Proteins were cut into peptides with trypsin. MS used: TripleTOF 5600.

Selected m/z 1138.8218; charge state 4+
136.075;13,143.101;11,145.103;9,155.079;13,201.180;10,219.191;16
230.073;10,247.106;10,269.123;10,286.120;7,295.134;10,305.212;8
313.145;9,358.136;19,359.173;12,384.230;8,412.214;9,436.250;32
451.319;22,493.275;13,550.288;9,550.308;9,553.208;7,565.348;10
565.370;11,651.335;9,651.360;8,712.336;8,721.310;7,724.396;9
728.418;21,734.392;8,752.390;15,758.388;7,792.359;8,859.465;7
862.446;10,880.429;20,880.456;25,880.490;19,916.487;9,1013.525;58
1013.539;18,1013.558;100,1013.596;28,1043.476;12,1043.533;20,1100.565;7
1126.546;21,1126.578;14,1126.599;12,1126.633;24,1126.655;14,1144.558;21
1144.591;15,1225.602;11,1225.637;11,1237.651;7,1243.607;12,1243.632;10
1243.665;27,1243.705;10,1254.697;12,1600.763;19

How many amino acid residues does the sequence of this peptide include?
36 amino acid residues.

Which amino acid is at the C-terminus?
Lysine, K.

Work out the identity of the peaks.
136.08 -> immonium Y, 286.12 -> PGM internal, 305.21 -> intact tag, 359.17 -> QMV internal, 436.25 -> b1, 451.32 -> y1, 493.28 -> b2, 550.29 -> b3, 565.37 -> y2, 651.34 -> b4, 724.40 -> a5, 728.42 -> y3, 734.39 -> y10^2, 752.39 -> b5, 859.47 -> y4, 862.45 -> b6-H2O, 880.46 -> b6, 916.49 -> y5, 1013.54 -> y6, 1043.53 -> b7, 1126.55 -> b8-H2O, 1126.63 -> y7, 1144.56 -> b8, 1225.60 -> b9-H2O, 1237.65 -> y8-NH3, 1243.63 -> b9, 1254.70 -> y8

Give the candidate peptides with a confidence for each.
1) (+304.21)-MGGTTQYTVNNQMVNATLMNIADNPTNVQLPGMYNK(+304.21)	almost certain

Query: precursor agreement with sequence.
By calculation the m/z is 1138.8193, which means an error of +2.2 ppm.

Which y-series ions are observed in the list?
y1, y2, y3, y4, y5, y6, y7, y8 and y10.

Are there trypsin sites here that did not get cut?
Missed sites: 0.